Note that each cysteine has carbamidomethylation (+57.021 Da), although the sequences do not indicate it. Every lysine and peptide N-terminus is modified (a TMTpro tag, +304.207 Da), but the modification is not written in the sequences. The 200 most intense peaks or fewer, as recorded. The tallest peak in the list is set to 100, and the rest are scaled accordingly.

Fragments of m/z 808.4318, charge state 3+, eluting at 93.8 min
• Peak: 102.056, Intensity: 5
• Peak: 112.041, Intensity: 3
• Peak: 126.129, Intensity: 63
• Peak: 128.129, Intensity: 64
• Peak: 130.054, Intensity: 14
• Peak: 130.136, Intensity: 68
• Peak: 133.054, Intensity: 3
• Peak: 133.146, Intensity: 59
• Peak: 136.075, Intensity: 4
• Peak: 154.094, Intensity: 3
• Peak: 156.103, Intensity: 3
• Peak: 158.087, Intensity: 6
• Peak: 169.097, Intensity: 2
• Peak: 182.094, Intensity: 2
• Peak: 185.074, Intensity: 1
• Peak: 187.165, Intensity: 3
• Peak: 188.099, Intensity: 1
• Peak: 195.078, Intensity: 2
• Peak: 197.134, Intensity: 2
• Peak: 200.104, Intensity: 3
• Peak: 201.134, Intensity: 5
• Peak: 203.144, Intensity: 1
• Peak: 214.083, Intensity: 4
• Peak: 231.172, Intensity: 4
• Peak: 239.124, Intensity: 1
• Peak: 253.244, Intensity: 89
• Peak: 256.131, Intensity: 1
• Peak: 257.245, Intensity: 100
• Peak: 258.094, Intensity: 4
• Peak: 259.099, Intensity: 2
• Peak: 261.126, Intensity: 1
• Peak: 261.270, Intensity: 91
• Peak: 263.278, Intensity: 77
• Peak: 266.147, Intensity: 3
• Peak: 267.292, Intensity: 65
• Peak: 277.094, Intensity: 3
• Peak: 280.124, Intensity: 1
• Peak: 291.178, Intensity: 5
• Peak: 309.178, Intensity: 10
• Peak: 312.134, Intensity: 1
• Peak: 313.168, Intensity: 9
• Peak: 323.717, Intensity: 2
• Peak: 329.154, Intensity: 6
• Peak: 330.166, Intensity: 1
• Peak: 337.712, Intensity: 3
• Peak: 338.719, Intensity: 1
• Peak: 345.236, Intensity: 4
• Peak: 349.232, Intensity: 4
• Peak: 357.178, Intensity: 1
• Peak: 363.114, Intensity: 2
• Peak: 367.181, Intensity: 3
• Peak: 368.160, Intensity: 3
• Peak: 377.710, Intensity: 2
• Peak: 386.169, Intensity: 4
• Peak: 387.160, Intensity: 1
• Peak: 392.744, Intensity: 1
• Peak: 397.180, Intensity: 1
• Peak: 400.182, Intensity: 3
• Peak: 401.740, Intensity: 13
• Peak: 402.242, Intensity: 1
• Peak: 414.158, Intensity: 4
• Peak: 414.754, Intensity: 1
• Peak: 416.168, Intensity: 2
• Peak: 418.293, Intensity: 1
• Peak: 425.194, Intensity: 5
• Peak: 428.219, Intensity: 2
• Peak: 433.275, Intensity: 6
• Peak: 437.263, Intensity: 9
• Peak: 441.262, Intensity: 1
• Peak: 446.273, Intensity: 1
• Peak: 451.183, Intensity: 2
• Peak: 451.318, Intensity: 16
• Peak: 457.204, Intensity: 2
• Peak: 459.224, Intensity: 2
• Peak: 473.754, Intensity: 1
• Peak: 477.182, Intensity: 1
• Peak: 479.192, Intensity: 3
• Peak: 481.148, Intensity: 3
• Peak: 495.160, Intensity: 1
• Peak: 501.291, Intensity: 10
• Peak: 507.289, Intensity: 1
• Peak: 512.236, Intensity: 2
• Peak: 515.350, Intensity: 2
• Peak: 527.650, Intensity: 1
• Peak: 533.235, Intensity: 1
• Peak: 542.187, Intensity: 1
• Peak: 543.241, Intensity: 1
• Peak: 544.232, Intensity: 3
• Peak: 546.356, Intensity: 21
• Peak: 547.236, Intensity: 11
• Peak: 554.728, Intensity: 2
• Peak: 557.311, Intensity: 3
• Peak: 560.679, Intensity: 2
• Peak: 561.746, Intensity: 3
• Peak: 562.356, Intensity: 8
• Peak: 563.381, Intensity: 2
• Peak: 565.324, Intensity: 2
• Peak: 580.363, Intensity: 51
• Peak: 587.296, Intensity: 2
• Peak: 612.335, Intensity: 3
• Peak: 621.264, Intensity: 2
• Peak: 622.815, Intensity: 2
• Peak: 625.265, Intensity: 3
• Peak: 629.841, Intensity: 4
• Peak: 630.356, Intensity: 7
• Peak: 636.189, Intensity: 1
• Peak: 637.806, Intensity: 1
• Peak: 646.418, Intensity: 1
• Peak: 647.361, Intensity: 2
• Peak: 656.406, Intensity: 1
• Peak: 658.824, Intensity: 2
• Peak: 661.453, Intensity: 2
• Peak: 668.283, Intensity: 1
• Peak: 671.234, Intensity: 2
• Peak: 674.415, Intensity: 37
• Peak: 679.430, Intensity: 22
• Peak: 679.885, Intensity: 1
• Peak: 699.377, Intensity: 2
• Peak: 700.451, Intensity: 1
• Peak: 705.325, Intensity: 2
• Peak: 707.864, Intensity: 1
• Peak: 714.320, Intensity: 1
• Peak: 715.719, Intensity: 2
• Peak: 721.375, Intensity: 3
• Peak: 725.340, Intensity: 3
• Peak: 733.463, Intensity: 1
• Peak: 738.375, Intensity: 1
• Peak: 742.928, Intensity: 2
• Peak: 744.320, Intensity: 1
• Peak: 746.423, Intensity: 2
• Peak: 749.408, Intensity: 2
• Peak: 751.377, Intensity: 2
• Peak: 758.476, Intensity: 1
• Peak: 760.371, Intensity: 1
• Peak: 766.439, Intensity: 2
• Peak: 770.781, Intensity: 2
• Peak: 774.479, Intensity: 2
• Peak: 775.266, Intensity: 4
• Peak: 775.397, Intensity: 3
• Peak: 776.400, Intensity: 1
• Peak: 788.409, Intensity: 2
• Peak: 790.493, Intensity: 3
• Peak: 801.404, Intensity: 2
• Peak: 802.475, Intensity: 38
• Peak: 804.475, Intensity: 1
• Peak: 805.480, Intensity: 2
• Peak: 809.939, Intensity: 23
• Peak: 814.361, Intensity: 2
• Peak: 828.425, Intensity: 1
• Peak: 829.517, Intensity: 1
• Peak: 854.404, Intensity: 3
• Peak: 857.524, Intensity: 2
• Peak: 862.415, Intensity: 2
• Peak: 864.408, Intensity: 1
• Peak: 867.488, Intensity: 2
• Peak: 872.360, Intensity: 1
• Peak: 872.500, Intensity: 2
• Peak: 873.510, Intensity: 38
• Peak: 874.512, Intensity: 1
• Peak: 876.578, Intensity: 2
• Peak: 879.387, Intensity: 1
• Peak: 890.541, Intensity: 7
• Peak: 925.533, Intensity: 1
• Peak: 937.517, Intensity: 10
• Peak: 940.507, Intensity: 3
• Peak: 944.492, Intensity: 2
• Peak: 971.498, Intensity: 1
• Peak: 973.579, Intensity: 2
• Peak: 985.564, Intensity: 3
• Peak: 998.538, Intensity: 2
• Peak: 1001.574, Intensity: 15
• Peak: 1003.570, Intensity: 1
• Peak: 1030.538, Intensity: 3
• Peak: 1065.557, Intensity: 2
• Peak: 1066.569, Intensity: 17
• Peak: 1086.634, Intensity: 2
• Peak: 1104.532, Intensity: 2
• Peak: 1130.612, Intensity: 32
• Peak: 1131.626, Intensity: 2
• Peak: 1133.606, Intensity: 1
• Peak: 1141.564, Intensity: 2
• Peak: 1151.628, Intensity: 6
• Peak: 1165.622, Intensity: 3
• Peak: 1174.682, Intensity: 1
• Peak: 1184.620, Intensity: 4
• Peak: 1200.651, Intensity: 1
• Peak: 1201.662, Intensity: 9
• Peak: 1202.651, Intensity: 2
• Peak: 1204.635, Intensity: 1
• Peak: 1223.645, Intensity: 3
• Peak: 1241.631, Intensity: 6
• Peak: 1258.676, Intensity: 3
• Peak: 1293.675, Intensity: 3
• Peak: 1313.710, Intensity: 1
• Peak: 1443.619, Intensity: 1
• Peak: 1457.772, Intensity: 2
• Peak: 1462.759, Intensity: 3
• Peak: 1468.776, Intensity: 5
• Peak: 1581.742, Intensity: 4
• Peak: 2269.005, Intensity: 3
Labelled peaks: 451.32 y1 +K, 580.36 y2 +E, 679.43 y3 +V, 937.52 y5 +EE, 1066.57 y6 +E, 1165.62 y7 +V, 1293.68 y9 +AG, 433.28 b1 +Q, 546.36 b2 +L, 674.42 b3 +Q, 802.48 b4 +Q, 873.51 b5 +A, 1001.57 b6 +Q, 1130.61 b7 +E, 1201.66 b8 +A, 1258.68 b9 +G, 562.36 y2-H2O, 1204.64 y8-H2O, 656.41 b3-H2O, 1184.62 b8-NH3, 1241.63 b9-NH3, 1468.78 b11-H2O, 646.42 a3, 774.48 a4, 973.58 a6, 357.18 int EAGV, 386.17 int QEAG, 400.18 int AQEA, 457.20 int QAQE, 102.06 imm E, 126.13 reporter, 128.13 reporter, 130.14 reporter, 133.15 reporter, 874.51 b5+i
Proposed peptides:
1. QLQQAQEAGVEEEVEK, 99%
PTMs: only the fixed ones
Elemental formula: C91[13C]14H173N23[15N]4O37
Theoretical neutral mass: 2422.2837 Da
Backbone bonds with an ion: 14 of 15
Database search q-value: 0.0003
Stretches of unproven order: none

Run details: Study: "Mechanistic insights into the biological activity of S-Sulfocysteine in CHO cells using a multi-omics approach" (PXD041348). Sample source (organism): Cricetulus griseus. Digestion protease: trypsin. Acquisition was done on timsTOF Pro.